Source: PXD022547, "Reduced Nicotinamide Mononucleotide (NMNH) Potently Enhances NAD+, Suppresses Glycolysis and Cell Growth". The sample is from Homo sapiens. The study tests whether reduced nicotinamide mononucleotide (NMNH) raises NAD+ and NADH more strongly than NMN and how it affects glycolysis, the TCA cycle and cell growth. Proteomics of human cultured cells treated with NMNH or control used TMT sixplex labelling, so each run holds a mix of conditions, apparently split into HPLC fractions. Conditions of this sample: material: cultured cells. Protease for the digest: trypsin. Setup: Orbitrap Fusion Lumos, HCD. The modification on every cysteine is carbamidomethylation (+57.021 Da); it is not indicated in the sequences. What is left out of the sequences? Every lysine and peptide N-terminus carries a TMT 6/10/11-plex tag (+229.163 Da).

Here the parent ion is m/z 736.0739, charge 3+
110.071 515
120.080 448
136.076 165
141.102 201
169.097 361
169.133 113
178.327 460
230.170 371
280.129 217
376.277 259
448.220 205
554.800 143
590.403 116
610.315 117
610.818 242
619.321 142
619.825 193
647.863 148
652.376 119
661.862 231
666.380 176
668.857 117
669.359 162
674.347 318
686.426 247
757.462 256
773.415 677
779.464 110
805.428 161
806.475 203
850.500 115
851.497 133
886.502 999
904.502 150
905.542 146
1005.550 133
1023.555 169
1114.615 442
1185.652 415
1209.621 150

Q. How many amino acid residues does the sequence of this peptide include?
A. Residues: 19.

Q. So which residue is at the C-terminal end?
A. It is asparagine (N).

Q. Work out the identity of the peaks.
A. 280.13 (y2 +FN), 448.22 (y4 +PA), 1185.65 (y11), 666.38 (b4), 779.46 (b5 +L), 850.50 (b6 +A), 554.80 (b9++ +GNS), 619.32 (b10++ +E), 668.86 (b11++ +V), 610.32 (b10-H2O++), 610.82 (b10-NH3++), 110.07 (H immonium), 120.08 (F immonium), 230.17 (intact tag), 619.83 (b10++ iso1), 669.36 (b11++ iso1)

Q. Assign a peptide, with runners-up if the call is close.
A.
1) HIADLAGNSEVILPVPAFN (prob. 0.99)

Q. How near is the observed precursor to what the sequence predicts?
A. From the calculated m/z, 736.0738, an error of +0.1 ppm follows.

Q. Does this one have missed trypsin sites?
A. Zero.

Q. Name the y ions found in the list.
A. y2, y4 and y11.

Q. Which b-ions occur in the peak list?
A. b4, b5, b6, b9, b10 and b11.